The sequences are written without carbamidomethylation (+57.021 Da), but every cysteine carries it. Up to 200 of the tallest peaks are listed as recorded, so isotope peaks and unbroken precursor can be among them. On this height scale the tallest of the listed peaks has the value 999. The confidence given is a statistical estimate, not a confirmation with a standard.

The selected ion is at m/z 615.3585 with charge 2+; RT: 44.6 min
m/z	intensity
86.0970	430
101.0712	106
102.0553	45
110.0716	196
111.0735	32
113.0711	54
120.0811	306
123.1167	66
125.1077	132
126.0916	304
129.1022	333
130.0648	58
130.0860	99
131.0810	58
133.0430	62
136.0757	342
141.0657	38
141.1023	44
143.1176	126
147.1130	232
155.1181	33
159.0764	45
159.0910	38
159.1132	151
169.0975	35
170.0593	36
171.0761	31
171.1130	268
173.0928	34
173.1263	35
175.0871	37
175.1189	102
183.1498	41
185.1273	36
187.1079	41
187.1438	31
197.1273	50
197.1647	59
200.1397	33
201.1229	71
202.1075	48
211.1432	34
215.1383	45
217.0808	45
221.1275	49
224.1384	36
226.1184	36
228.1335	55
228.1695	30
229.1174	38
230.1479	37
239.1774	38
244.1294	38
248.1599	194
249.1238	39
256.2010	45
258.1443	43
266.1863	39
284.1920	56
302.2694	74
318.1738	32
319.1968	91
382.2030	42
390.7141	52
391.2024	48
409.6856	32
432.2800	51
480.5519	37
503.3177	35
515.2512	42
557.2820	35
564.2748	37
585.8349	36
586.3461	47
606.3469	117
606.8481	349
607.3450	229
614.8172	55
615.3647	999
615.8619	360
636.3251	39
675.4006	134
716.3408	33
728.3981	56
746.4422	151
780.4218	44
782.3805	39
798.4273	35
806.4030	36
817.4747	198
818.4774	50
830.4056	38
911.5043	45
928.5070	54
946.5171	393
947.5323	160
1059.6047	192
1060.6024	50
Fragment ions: 86.0970 Imm-L/I | 102.0553 Imm-E | 129.1022 y1-H2O | 130.0860 y1-NH3 | 143.1176 a1 | 147.1130 y1 | 171.1130 b1 | 173.0928 AT internal | 185.1273 AL internal | 226.1184 AAT-H2O internal | 230.1479 y2-H2O | 244.1294 AAT internal | 248.1599 y2 | 256.2010 a2 | 266.1863 b2-H2O | 284.1920 b2 | 319.1968 y3 | 390.7141 b8-H2O^2 | 391.2024 b8-NH3^2 | 432.2800 y4 | 503.3177 y5 | 586.3461 y6-H2O | 606.3469 parent-H2O^2 | 606.8481 parent-NH3^2 | 607.3450 parent-NH3^2 isotope | 675.4006 y7 | 746.4422 y8 | 780.4218 b8-H2O | 798.4273 b8 | 817.4747 y9 | 818.4774 y9 isotope | 911.5043 b9 | 928.5070 y10-H2O | 946.5171 y10 | 1059.6047 y11 | 1060.6024 y11 isotope
Putative peptide: (+42.01)-KLEAAATALATK
ID confidence: 0.90
Modifications: acetylation on the N-terminus
Molecular formula: C54H96N14O18
Precursor mass error: -0.2 ppm
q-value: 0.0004
Stretches of unproven order: A6-T7

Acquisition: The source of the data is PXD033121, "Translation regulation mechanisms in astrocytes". The material is from Mus musculus. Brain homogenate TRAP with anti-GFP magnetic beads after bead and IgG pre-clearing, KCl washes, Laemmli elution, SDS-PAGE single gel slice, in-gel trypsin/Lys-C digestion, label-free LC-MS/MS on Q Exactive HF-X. Proteins were proteolysed with trypsin. For these spectra the fragmentation method was HCD.